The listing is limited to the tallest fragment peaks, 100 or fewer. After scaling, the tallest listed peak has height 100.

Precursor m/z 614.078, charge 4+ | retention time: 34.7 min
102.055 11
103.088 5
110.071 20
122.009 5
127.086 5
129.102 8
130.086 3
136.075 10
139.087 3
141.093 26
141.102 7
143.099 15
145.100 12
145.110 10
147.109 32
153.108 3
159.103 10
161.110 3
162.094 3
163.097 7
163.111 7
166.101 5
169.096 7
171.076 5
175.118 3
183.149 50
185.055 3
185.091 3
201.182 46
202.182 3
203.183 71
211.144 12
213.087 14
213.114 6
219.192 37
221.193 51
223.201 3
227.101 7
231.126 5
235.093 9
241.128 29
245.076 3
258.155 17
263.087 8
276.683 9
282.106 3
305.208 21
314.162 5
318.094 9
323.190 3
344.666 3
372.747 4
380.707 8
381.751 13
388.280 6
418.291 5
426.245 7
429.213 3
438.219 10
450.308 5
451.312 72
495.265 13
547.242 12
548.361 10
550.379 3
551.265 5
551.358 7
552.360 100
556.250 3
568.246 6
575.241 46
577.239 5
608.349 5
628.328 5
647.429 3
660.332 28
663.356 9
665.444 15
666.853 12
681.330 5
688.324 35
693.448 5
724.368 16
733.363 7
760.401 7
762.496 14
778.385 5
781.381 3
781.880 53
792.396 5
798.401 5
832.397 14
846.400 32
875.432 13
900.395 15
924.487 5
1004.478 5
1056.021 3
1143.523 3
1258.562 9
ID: TRPAC[+45.9877]LPDK[+304.2054]DDEPITK[+304.2054]
Estimated confidence: very strong
PTMs: methylthio (MMTS) blocking on C5, an iTRAQ 8-plex tag on K9 and an iTRAQ 8-plex tag on K16; Molecular formula: C91[13C]14H177N27[15N]2O33S2; Calculated mass: 2452.2915 Da; Cleavages seen: 12 of 15; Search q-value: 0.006; Source protein: Transmembrane protease serine 9 (Tmprss9, A0A0V0Y9R9); Organism: Trichinella pseudospiralis; Precursor neutral mass: 2452.283 Da
Assignments: 102.055 (imm. E); 241.128 (b2-NH3); 258.155 (b2); 276.683 (y2++); 305.208 (cleaved tag); 318.094 (internal PAC[+45.9877]); 344.666 (b6++); 372.747 (y4-H2O++); 381.751 (y4++); 426.245 (b4); 451.312 (y1); 495.265 (y6-NH3++); 547.242 (a5); 552.360 (y2); 575.241 (b5); 647.429 (y3-H2O); 660.332 (a6); 663.356 (internal DK[+304.2054]D); 665.444 (y3); 666.853 (b9++); 688.324 (b6); 724.368 (b10++); 762.496 (y4); 778.385 (internal DK[+304.2054]DD); 781.880 (b11++); 792.396 (internal K[+304.2054]DDE); 846.400 (b12++); 875.432 (internal PDK[+304.2054]DD); 900.395 (b8); 1004.478 (internal PDK[+304.2054]DDE)

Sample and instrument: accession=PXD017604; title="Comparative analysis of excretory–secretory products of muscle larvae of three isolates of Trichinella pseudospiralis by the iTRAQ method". The sample comes from Trichinella pseudospiralis. Recorded for this sample: material: excretory-secretory products of muscle larvae; time: muscle larva stage; isolates mixed: USA, Australia, Russia (2 channels each). Digestion was done with trypsin. Analysis was carried out on Q Exactive.